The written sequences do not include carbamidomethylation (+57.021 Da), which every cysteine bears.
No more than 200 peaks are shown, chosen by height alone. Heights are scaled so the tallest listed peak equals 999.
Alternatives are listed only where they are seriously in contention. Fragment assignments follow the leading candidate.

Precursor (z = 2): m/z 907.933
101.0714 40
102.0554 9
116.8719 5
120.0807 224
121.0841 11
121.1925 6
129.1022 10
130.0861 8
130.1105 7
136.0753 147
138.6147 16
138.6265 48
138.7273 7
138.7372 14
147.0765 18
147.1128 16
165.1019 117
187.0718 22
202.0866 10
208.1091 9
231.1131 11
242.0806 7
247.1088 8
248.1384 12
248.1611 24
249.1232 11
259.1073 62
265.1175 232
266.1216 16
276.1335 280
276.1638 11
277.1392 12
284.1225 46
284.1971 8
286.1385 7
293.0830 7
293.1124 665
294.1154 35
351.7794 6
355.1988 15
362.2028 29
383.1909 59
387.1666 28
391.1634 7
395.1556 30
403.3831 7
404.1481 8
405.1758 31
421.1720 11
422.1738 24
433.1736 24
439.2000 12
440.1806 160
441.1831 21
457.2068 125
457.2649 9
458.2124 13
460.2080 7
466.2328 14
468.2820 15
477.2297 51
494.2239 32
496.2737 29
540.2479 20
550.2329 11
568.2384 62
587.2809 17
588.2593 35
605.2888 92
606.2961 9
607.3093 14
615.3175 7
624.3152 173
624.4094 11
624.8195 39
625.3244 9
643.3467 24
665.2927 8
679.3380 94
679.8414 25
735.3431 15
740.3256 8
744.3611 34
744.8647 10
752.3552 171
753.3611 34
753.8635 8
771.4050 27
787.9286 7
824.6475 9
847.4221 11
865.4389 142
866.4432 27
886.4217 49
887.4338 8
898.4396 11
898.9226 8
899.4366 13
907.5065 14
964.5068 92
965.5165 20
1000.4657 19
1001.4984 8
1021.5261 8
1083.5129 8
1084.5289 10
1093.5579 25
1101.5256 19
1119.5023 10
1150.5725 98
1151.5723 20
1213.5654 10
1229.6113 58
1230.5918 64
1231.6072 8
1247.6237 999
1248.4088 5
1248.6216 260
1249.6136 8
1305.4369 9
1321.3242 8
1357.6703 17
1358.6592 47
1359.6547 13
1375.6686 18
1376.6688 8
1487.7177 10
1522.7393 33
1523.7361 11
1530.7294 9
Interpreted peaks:
Q immonium 101.07
E immonium 102.06
F immonium 120.08
F immonium iso1 121.08
y1-H2O 129.10
y1-NH3 130.09
Y immonium 136.08
y1 147.11
internal GE 187.07
internal FQ-CO 248.14
y2 248.16
a2 265.12
a2 iso1 266.12
internal FQ 276.13
internal FQ iso1 277.14
internal PGE 284.12
internal GEV 286.14
b2 293.11
b2 iso1 294.12
y3 362.20
internal PGEV 383.19
internal EFQ-H2O 387.17
internal FQD 391.16
internal EFQ 405.18
b3-H2O 422.17
b3 440.18
b3 iso1 441.18
y4 477.23
internal PGEVL 496.27
a4 540.25
b4-H2O 550.23
b4 568.24
y5-H2O 587.28
y5-NH3 588.26
y5 605.29
y5 iso1 606.30
y11++ 624.32
y11++ iso1 624.82
y11++ iso2 625.32
internal PGEVLF 643.35
b5 665.29
y12-H2O++ 679.34
y12-H2O++ iso1 679.84
y6 752.36
y6 iso1 753.36
y7-H2O 847.42
y7 865.44
y7 iso1 866.44
precursor-H2O++ 898.92
y8 964.51
y8 iso1 965.52
y9 1093.56
y10 1150.57
y10 iso1 1151.57
y11-H2O 1229.61
y11-NH3 1230.59
y11 1247.62
y11 iso1 1248.62
y12-H2O 1357.67
y12-NH3 1358.66
y12-NH3 iso1 1359.65
y13 1522.74
y13 iso1 1523.74
First choice: YEFQPGEVLFQDNTK
Reliability: 0.99
Mods: none; Intensity explained: 82%; Bonds covered: 13 of 14; Precursor neutral mass: 1813.851 Da

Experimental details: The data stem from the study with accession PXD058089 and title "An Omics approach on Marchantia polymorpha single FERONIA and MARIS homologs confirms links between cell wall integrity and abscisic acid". The sample analysed here came from Marchantia polymorpha. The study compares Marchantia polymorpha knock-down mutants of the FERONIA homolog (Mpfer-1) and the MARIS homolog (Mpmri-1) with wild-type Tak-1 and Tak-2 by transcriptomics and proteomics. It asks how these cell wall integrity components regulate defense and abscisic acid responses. Recorded for this sample: run type: fraction series; material: thallus with rhizoids; pooled conditions: Tak-1, Tak-2, Mpfer-1, Mpmri-1; extract: strong cation exchange fractionation; fraction: SCX fraction 6. Proteolytic enzyme: trypsin. Instrument: Q Exactive Plus, HCD.